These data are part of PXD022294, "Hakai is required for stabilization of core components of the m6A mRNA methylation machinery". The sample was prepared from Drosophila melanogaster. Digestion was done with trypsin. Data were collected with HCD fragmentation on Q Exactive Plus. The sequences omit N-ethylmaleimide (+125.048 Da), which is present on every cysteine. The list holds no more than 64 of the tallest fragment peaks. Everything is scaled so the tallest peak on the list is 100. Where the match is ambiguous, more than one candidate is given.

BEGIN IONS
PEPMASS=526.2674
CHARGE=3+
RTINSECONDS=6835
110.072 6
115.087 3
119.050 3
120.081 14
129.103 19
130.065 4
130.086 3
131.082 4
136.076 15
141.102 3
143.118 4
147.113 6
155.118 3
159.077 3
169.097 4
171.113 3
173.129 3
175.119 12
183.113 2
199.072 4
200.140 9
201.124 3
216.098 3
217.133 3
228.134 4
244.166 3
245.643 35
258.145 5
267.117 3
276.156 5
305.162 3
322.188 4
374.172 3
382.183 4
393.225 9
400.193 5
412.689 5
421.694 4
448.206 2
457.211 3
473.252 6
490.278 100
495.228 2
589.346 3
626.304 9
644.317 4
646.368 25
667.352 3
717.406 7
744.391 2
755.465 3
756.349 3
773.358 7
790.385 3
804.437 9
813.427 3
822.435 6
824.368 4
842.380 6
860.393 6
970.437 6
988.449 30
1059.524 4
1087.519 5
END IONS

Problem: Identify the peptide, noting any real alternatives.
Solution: ENRPFESAGVPAFR [firm, 99%]

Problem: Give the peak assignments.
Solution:
* 120.081 = imm. F
* 131.082 = int(SA-CO)
* 141.102 = int(PA-CO)
* 159.077 = int(SA)
* 169.097 = int(PA)
* 175.119 = y1
* 216.098 = a2
* 228.134 = int(AGV)
* 245.643 = y4++
* 305.162 = y2-NH3
* 322.188 = y2
* 374.172 = int(PFE)
* 382.183 = b3-H2O
* 393.225 = y3
* 400.193 = b3
* 421.694 = b7-H2O++
* 457.211 = b8-H2O++
* 473.252 = y4-NH3
* 490.278 = y4
* 589.346 = y5
* 626.304 = b5-H2O
* 644.317 = b5
* 646.368 = y6
* 667.352 = y12++
* 717.406 = y7
* 773.358 = b6
* 804.437 = y8
* 842.380 = b7-H2O
* 860.393 = b7
* 970.437 = b9-H2O
* 988.449 = b9
* 1059.524 = a10
* 1087.519 = b10